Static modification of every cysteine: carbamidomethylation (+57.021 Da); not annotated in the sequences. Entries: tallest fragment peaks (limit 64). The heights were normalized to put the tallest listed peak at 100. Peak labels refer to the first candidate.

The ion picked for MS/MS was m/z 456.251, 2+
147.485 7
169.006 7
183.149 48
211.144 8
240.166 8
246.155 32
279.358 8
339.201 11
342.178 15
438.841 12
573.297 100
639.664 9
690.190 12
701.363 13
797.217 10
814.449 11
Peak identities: y2 +AR 246.155; y5 +PTE 573.297; y6 +Q 701.363; y7 +L 814.449; b2 +PL 211.144; b3 +Q 339.201; y6-H2O 2+ 342.178; a2 183.149
Best hit: PLQPTEAR
Confidence: 98%
Competing matches: none
PTMs: none
Elemental formula: C39H66N12O13
Monoisotopic mass: 910.4872 Da
Matched intensity: 77%
Bonds covered: 4 of 7
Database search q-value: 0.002
Precursor neutral mass: 910.487 Da

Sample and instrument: The study's record names Spodoptera frugiperda and Trichoplusia ni. The sample: strain: High Five; material: cells; extract: tryptic peptides, high pH reversed-phase prefractionated; method: MaxQuant Andromeda peak list, HCD FTMS. Digestion: trypsin. The peak lists were processed by MaxQuant, which moves fragments of known charge to their 1+ m/z.